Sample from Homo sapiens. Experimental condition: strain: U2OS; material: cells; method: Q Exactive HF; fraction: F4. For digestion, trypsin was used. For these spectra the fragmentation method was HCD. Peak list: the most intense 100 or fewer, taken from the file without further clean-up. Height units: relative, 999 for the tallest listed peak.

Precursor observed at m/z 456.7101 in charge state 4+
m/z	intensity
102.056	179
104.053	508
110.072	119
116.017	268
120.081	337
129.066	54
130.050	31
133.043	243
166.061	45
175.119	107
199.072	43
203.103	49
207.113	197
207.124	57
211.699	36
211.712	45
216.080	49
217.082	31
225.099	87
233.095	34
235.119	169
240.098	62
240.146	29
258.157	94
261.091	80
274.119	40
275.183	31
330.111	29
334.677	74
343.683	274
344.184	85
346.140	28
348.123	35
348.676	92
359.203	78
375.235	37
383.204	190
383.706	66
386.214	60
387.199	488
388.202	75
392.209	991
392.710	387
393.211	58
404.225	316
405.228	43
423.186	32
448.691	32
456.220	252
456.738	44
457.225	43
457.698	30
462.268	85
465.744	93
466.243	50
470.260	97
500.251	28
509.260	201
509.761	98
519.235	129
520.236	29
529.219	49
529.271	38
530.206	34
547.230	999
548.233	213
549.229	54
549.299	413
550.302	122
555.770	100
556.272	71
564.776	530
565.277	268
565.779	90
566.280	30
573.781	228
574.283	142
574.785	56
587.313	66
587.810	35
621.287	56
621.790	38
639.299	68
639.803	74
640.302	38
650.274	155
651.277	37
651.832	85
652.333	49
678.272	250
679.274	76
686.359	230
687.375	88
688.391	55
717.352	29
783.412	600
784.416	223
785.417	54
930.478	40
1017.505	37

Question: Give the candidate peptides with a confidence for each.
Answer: RTEC[+57.0215]MESFPHSSSLR, 99%

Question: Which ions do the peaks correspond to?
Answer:
- 102.056: imm(E)
- 104.053: imm(M)
- 110.072: imm(H)
- 120.081: imm(F)
- 133.043: imm(C(cam))
- 175.119: y1
- 199.072: internal ES-H2O
- 207.124: internal PH-CO
- 217.082: internal ES
- 225.099: internal HS
- 233.095: internal ME-CO
- 235.119: internal PH
- 240.146: b2-H2O
- 258.157: b2
- 261.091: internal ME
- 274.119: b4²⁺
- 330.111: internal MES-H2O
- 334.677: y6-H2O²⁺
- 343.683: y6²⁺
- 344.184: y6²⁺ 13C
- 348.123: internal MES
- 359.203: a3
- 375.235: y3
- 383.204: y7-H2O²⁺
- 383.706: y7-H2O²⁺ 13C
- 387.199: b3
- 388.202: b3 13C
- 392.209: y7²⁺
- 392.710: y7²⁺ 13C
- 393.211: y7²⁺ 13C2
- 462.268: y4
- 465.744: y8²⁺
- 466.243: y8²⁺ 13C
- 500.251: y9-H2O²⁺
- 509.260: y9²⁺
- 509.761: y9²⁺ 13C
- 519.235: a4
- 520.236: a4 13C
- 529.219: b4-H2O
- 530.206: b4-NH3
- 547.230: b4
- 548.233: b4 13C
- 549.299: y5
- 550.302: y5 13C
- 564.776: y10-H2O²⁺
- 565.277: y10-H2O²⁺ 13C
- 565.779: y10-H2O²⁺ 13C2
- 566.280: y10-H2O²⁺ 13C3
- 573.781: y10²⁺
- 574.283: y10²⁺ 13C
- 574.785: y10²⁺ 13C2
- 639.299: y11²⁺
- 639.803: y11²⁺ 13C
- 640.302: y11²⁺ 13C2
- 650.274: a5
- 651.277: a5 13C
- 678.272: b5
- 679.274: b5 13C
- 686.359: y6
- 783.412: y7
- 784.416: y7 13C
- 785.417: y7 13C2
- 930.478: y8
- 1017.505: y9

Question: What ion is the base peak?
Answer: At m/z 547.230: b4, corresponding to the first 4 residues (RTEC), charge 1+.

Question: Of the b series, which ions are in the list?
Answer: b2, b3, b4 and b5.